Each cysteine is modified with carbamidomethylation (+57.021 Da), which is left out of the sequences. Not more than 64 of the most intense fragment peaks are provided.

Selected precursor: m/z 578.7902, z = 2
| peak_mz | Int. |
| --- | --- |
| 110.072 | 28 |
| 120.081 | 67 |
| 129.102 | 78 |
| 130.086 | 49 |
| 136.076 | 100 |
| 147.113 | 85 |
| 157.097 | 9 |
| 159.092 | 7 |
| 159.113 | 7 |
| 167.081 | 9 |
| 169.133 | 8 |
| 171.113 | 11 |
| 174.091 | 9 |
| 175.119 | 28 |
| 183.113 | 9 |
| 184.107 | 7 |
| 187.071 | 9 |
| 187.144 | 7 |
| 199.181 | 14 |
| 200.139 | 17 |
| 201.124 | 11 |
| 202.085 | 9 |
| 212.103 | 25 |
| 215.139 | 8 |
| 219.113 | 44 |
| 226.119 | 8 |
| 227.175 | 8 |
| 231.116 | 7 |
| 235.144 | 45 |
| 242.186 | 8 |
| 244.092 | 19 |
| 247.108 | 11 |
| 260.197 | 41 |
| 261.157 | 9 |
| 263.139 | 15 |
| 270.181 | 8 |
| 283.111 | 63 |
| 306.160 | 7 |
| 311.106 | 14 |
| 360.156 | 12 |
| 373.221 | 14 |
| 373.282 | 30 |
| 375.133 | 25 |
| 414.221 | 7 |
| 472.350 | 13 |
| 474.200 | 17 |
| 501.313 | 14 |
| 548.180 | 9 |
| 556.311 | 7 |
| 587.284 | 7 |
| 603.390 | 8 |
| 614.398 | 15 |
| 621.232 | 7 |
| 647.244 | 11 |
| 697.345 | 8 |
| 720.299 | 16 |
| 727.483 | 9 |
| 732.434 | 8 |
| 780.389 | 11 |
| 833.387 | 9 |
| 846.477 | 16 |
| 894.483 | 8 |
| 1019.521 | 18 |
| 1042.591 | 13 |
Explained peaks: [(147.113, "y1"), (260.197, "y2"), (373.282, "y3"), (472.350, "y4"), (603.390, "y5"), (732.434, "y6"), (846.477, "y7"), (311.106, "b2"), (129.102, "y1-H2O"), (130.086, "y1-NH3"), (242.186, "y2-H2O"), (247.108, "b2-CH4SO"), (621.232, "b5-CH4SO"), (720.299, "b6-CH4SO"), (833.387, "b7-CH4SO"), (283.111, "a2"), (360.156, "int. EMV"), (375.133, "int. NEM"), (474.200, "int. NEMV"), (136.076, "immonium Y")]
Top candidate: M[Oxidation]YNEMVLLK
Conf.: confident, 99%
Error: -0.8 ppm
Matched intensity: 50%
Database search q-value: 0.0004
Observed mass: 1155.566 Da
Stretches of unproven order: M1-Y2

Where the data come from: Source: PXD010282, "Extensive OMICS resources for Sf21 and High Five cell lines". Organisms in this study: Spodoptera frugiperda and Trichoplusia ni. Conditions of this sample: strain: Sf21; material: cells; extract: tryptic peptides, high pH reversed-phase prefractionated; method: MaxQuant Andromeda peak list, HCD FTMS. Proteins were digested with trypsin. Fragments with a clear isotope pattern were recalculated as singly charged ions.